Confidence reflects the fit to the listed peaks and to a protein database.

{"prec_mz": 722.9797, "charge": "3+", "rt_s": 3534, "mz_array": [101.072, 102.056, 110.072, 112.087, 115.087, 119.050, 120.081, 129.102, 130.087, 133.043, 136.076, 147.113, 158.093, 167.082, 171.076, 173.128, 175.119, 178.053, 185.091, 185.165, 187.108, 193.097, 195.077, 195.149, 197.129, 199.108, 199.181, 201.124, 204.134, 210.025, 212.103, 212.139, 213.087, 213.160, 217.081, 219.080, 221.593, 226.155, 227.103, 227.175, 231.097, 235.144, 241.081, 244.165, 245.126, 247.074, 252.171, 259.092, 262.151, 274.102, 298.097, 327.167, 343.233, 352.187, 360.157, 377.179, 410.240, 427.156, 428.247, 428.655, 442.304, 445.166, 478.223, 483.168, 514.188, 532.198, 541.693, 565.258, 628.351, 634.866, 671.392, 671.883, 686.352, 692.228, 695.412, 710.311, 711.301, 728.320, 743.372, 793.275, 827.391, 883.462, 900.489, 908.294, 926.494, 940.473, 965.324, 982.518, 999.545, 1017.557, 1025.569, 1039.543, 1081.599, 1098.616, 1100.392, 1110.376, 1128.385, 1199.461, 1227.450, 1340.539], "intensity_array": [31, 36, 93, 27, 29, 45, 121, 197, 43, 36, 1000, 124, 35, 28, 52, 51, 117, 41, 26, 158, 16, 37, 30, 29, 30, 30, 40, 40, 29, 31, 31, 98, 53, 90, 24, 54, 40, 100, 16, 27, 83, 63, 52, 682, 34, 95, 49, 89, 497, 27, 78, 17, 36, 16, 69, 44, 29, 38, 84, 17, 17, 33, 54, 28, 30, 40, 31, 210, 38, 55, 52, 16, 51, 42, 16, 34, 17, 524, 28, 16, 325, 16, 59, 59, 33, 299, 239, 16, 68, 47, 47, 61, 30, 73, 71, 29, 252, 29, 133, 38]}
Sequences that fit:
  HC(cam)FSC(cam)TDGYVLVYSTDSR: 0.99
Mods: carbamidomethylation on C2 and carbamidomethylation on C5; Elemental formula: C92H135N25O32S2; Explained intensity: 58%; Cleavages seen: 16 of 17; Protein: NF-kappa-B inhibitor-interacting Ras-like protein 2 (NKIRAS2, Q9NYR9); Position in protein: 74-91; Observed mass: 2165.917 Da
Peaks accounted for:
110.072: H immonium
112.087: R-NH3 immonium
120.081: F immonium
133.043: C(cam) immonium
136.076: Y immonium
158.093: y1-NH3+
175.119: y1+
185.165: internal VL-CO
213.160: internal VL
217.081: internal TD
245.126: y2-NH3+
262.151: y2+
274.102: internal TDG
298.097: b2+
377.179: y3+
427.156: b3-H2O+
445.166: b3+
478.223: y4+
483.168: b8++
514.188: b4-H2O+
532.198: b4+
565.258: y5+
692.228: b5+
710.311: y6-H2O+
728.320: y6+
793.275: b6+
827.391: y7+
908.294: b7+
940.473: y8+
965.324: b8+
1039.543: y9+
1100.392: a9+
1110.376: b9-H2O+
1128.385: b9+
1199.461: a10+
1227.450: b10+
1340.539: b11+

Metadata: The sample is from Homo sapiens. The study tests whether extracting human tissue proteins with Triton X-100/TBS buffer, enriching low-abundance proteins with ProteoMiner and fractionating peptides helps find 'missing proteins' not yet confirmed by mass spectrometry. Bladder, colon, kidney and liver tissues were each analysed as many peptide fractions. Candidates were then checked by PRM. Sample conditions: material: colon tissue; method: LC-MS/MS, Q Exactive HF. The peptides come from proteins digested with trypsin. Precursors were fragmented using HCD.